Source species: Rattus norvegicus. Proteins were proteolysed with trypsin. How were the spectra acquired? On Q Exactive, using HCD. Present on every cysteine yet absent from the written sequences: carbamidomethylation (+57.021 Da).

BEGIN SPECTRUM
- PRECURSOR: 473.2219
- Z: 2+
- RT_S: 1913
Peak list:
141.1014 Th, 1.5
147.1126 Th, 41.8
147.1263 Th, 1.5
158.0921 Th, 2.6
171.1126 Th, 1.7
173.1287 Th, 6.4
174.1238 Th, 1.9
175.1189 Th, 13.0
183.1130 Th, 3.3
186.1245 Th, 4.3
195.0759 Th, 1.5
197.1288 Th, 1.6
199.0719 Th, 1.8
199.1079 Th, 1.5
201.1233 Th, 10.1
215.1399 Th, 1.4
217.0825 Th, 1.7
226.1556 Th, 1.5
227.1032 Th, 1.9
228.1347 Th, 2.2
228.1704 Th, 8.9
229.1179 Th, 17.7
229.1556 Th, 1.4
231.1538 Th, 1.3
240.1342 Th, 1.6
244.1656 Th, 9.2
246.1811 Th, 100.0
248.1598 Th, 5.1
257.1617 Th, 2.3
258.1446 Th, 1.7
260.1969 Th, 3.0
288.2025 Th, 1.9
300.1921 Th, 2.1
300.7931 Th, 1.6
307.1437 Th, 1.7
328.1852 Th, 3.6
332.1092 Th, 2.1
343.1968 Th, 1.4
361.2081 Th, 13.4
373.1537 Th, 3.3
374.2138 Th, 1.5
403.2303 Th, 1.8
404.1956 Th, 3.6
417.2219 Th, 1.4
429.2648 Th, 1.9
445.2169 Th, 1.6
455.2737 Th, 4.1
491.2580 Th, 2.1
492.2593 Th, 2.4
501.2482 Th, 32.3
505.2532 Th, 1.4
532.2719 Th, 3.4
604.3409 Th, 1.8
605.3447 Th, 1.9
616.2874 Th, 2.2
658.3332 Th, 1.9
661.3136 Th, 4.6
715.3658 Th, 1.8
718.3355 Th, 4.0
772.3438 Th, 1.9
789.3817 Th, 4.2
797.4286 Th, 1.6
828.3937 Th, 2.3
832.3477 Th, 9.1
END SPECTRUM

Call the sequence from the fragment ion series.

The precursor at m/z 473.2219, charge 2+, has a neutral mass of 944.429 Da.

Here is the y series, read from the C-terminus and starting from water plus a proton (19.018):
y1 147.1126: +128.0948 = K
y2 307.1437: +160.0311 = C(+57.02)
y3 404.1956: +97.0519 = P
y4 501.2482: +97.0526 = P
y? 832.3477: +331.0995 = a stretch that the mass alone does not identify
What remains between the final y ion and the whole peptide (MH+)? 113.09 = L/I

Reading, N- to C-terminus: L{331.0995}PPCK (unresolved stretches are given as masses). L is written for L/I.

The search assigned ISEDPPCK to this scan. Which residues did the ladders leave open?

- SED: calculated 331.102, observed 331.0995
The peptide's calculated mass is 944.427 Da.

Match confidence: firm
Labelled peaks: 147.11 y1, 173.13 a2, 183.11 b2-H2O, 201.12 b2, 307.14 y2, 332.11 SED internal, 404.20 y3, 501.25 y4, 832.35 y7